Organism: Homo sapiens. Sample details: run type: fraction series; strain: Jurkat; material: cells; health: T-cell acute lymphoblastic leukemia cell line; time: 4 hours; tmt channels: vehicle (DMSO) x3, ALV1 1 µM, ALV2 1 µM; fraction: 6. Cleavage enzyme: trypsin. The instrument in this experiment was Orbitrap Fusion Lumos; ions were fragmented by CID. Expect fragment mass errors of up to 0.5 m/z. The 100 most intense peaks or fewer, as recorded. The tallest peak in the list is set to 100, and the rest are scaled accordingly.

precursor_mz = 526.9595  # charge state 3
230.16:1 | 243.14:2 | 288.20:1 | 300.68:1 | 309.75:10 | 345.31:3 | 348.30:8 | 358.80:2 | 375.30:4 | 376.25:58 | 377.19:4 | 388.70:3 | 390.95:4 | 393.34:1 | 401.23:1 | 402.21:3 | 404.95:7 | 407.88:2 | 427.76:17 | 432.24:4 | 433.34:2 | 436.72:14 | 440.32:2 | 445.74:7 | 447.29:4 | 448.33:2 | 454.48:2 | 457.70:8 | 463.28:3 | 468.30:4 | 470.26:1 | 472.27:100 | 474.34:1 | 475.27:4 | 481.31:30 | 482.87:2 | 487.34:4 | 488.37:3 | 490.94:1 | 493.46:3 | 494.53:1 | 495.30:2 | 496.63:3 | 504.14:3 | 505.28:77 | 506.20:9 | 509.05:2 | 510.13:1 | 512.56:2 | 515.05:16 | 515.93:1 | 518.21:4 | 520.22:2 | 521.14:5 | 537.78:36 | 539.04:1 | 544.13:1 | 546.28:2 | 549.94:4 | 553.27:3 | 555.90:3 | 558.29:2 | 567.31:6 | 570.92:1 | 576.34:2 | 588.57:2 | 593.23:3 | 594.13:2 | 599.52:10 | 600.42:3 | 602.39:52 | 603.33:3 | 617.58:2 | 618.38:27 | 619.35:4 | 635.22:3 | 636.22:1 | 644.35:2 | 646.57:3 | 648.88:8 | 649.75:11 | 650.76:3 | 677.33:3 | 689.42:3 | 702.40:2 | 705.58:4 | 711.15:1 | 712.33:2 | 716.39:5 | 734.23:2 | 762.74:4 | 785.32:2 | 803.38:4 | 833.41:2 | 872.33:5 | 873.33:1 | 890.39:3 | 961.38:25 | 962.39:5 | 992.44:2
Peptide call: [+229.1629]-DEELSSALEK[+229.1629], 99%
PTMs: a TMT 6/10/11-plex tag on the N-terminus and a TMT 6/10/11-plex tag on K10 | Error: +0.8 ppm | Share of listed intensity explained: 66% | Bonds covered: 7 of 9 | Taxon: Homo sapiens | Order not shown by the fragments: D1-E2, E3-L4
Assigned peaks:
y1 376.25
y2 505.28
y3 618.38
y3²⁺ 309.75
y4 689.42
y5²⁺ 388.70
y6²⁺ 432.24
y8²⁺ 553.27
b4 716.39
b5 803.38
b5²⁺ 402.21
b6 890.39
b6²⁺ 445.74
b7 961.38
b7²⁺ 481.31
b8²⁺ 537.78
b9²⁺ 602.39
b6-H2O²⁺ 436.72
b7-H2O²⁺ 472.27
y1+i 377.19
y2+i 506.20
y3+i 619.35
b7+i 962.39